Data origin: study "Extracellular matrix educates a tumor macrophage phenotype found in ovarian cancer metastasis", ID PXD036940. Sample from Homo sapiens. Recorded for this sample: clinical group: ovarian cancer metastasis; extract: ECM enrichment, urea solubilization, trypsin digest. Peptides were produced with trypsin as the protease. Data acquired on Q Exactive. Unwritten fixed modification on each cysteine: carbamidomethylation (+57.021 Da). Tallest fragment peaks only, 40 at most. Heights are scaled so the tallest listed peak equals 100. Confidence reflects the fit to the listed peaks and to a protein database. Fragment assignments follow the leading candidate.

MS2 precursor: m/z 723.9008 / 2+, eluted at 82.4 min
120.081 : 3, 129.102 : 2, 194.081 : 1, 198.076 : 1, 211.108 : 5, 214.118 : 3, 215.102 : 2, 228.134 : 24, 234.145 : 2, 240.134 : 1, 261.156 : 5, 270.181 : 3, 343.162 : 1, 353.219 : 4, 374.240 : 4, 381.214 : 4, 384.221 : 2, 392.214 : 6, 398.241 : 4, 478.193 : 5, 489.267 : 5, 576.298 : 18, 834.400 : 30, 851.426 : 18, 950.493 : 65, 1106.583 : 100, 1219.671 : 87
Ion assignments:
m/z 120.081: imm F
m/z 129.102: y1-H2O
m/z 211.108: b2-NH3
m/z 228.134: b2
m/z 261.156: y2
m/z 270.181: internal IGV
m/z 343.162: internal DIN
m/z 374.240: y3
m/z 381.214: b4-NH3
m/z 398.241: b4
m/z 478.193: internal QFSD
m/z 489.267: y4
m/z 576.298: y5
m/z 834.400: y7-NH3
m/z 851.426: y7
m/z 950.493: y8
m/z 1106.583: y10
m/z 1219.671: y11
Peptide call: VQIGVVQFSDINK - firm
Modified residues: none; Molecular formula: C65H107N17O20; Theoretical neutral mass: 1445.7878 Da; Precursor mass error: -0.5 ppm; Intensity explained: 95%; Backbone bonds with an ion: 9 of 12; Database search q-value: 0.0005; Source protein: Collagen alpha-6(VI) chain (COL6A6, A6NMZ7); Neutral mass: 1445.787 Da